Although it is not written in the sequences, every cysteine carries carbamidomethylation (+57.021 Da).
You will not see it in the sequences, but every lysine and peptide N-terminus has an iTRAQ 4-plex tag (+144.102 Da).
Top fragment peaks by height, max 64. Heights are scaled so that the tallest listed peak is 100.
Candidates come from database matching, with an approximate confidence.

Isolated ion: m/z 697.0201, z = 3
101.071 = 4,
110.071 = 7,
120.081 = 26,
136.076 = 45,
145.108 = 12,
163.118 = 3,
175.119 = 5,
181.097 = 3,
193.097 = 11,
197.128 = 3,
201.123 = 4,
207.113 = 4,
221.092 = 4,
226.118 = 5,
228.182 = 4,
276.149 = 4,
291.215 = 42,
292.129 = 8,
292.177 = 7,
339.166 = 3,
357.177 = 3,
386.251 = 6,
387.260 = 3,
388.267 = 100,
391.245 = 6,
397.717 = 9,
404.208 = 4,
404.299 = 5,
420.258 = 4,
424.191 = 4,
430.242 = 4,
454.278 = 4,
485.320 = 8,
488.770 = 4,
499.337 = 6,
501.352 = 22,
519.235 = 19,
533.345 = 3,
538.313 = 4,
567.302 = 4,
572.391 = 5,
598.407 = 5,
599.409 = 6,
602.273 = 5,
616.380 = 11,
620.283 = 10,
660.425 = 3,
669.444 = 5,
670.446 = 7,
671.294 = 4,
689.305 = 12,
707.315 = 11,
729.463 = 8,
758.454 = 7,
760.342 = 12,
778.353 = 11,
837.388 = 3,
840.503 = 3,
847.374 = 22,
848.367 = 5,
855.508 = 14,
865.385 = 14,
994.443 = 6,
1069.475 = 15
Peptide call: MQDTSASFGYQLDLPK
How sure: almost certain
Modified residues: only the fixed ones | Error: -2.7 ppm | Backbone bonds with an ion: 13 of 15 | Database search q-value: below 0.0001 | Organism: Mus musculus | Measured neutral mass: 2088.038 Da | Order taken from the database: F8-G9, Y10-Q11
Assigned peaks:
| m/z | ion |
|---|---|
| 291.22 | y1 |
| 388.27 | y2 |
| 501.35 | y3 |
| 616.38 | y4 |
| 729.46 | y5 |
| 276.15 | b1 |
| 404.21 | b2 |
| 519.24 | b3 |
| 620.28 | b4 |
| 707.32 | b5 |
| 778.35 | b6 |
| 865.39 | b7 |
| 1069.48 | b9 |
| 840.50 | y6-NH3 |
| 420.26 | y6-H2O++ |
| 602.27 | b4-H2O |
| 689.31 | b5-H2O |
| 760.34 | b6-H2O |
| 847.37 | b7-H2O |
| 994.44 | b8-H2O |
| 837.39 | a7 |
| 193.10 | internal-GY-CO |
| 221.09 | internal-GY |
| 292.13 | internal-YQ |
| 357.18 | internal-QLD |
| 101.07 | Q immonium |
| 120.08 | F immonium |
| 136.08 | Y immonium |
| 145.11 | cleaved tag |

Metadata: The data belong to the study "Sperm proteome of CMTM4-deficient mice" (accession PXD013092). The sample analysed here came from Mus musculus. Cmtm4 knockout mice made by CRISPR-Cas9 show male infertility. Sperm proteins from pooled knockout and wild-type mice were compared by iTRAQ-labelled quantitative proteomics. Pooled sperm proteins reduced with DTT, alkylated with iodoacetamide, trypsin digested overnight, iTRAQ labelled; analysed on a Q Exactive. Experimental condition: material: sperm; itraq mix: Cmtm4 knockout and wild type. Digestion of the proteins employed trypsin. Data acquired on Q Exactive.